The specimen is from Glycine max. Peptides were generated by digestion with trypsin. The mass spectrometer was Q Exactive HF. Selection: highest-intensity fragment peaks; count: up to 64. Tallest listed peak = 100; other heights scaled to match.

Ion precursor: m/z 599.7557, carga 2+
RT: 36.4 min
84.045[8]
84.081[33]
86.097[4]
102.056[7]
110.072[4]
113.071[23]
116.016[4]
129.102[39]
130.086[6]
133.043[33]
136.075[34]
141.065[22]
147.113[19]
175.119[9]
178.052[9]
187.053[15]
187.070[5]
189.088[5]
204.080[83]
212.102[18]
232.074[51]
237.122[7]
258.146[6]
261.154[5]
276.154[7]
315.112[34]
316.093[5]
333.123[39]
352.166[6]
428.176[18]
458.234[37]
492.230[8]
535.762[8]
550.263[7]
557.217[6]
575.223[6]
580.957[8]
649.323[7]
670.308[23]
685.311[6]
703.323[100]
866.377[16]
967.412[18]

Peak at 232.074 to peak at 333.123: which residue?
Peak-to-peak difference 101.049; matches threonine (T), residue mass 101.048.

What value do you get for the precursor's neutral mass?
1197.497 Da, i.e. (m/z − 1.00728) × 2.

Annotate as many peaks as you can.
  147.113 y1+ +K
  276.154 y2+ +E
  492.230 y4+ +SE
  703.323 y6+ +PN
  352.166 y6++
  866.377 y7+ +Y
  232.074 b2+ +C[Carbamidomethyl]A
  333.123 b3+ +T
  129.102 y1-H2O+
  130.086 y1-NH3+
  258.146 y2-H2O+
  685.311 y6-H2O+
  315.112 b3-H2O+
  575.223 b5-H2O+
  133.043 a1+
  204.080 a2+
  212.102 internal PN
  428.176 internal PNSE
  557.217 internal PNSEE
  84.045 imm. E-H2O
  84.081 imm. K-NH3
  102.056 imm. E
  136.075 imm. Y

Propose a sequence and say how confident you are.
C[Carbamidomethyl]ATYPNSEEK
Match probability: 0.99
Competing matches: none

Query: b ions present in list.
b2 and b3.

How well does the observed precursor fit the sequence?
Calc. m/z 599.7559, error -0.3 ppm.